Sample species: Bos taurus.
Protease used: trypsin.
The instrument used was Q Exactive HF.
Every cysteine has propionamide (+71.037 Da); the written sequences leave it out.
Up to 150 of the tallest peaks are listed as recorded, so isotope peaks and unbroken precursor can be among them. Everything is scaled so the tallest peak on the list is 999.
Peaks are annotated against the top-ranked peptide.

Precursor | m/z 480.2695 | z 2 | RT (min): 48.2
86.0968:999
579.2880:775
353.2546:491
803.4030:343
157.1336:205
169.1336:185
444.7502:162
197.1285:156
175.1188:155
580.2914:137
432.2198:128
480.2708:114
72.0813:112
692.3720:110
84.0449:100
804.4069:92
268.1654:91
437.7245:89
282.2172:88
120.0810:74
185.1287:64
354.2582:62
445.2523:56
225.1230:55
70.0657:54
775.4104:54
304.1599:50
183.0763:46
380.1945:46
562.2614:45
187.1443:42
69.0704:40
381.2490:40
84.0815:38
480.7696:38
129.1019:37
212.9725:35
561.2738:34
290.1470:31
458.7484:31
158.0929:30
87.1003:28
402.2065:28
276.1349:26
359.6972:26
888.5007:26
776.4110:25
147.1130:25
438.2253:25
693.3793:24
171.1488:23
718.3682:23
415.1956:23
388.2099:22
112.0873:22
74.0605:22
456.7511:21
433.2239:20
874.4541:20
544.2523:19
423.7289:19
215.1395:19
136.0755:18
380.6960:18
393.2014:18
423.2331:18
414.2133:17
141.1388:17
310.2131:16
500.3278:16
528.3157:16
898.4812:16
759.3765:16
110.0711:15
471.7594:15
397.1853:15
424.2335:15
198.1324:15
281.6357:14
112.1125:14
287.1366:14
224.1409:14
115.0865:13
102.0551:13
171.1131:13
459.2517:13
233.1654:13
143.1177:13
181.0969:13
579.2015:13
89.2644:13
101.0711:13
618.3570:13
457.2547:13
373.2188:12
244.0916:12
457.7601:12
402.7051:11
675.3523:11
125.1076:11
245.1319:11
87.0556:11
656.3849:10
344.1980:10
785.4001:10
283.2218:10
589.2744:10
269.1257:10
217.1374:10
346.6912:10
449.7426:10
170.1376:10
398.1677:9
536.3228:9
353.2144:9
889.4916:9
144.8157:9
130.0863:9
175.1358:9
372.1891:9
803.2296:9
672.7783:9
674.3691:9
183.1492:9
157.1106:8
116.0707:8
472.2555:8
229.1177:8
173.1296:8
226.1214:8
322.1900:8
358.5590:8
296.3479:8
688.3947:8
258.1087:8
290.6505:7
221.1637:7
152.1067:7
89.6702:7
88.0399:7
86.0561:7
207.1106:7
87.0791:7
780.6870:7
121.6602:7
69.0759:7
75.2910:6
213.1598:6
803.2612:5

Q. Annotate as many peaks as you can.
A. {"86.0968": "immonium L/I", "579.2880": "y4", "353.2546": "a4", "157.1336": "a2", "169.1336": "int IT(-h2o)-CO", "444.7502": "y7 2+", "197.1285": "int IT(-h2o)", "175.1188": "y1", "580.2914": "y4 13C", "432.2198": "y3", "480.2708": "prec 2+", "692.3720": "y5", "84.0449": "immonium E-H2O", "268.1654": "b3", "120.0810": "immonium F", "185.1287": "b2", "354.2582": "a4 13C", "445.2523": "y7 2+ 13C", "775.4104": "y6", "304.1599": "y2", "562.2614": "y4-NH3", "381.2490": "b4", "480.7696": "prec 2+ 13C", "561.2738": "y4-H2O", "290.1470": "y4 2+", "158.0929": "y1-NH3", "87.1003": "immonium L/I 13C", "276.1349": "int FQ", "888.5007": "y7", "776.4110": "y6 13C", "693.3793": "y5 13C", "415.1956": "y3-NH3", "388.2099": "y6 2+", "112.0873": "immonium R-NH3", "433.2239": "y3 13C", "414.2133": "y3-H2O", "310.2131": "int IT(-h2o)I", "528.3157": "b5", "471.7594": "prec-NH3 2+", "198.1324": "int IT(-h2o) 13C", "281.6357": "y4-NH3 2+", "287.1366": "y2-NH3", "102.0551": "immonium E", "101.0711": "immonium Q", "675.3523": "y5-NH3", "656.3849": "b6", "344.1980": "int T(-h2o)IF", "346.6912": "y5 2+", "170.1376": "int IT(-h2o)-CO 13C", "674.3691": "y5-H2O", "472.2555": "int T(-h2o)IFQ", "258.1087": "int QE", "290.6505": "y4 2+ 13C"}

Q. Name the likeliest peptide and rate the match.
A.
  AIT(-h2o)IFQER	90%

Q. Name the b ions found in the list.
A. b2, b3, b4, b5 and b6.

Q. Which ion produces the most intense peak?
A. Ion: immonium L/I. m/z: 86.0968. Corresponds to the immonium ion of leucine or isoleucine.

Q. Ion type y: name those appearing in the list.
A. y1, y2, y3, y4, y5, y6 and y7.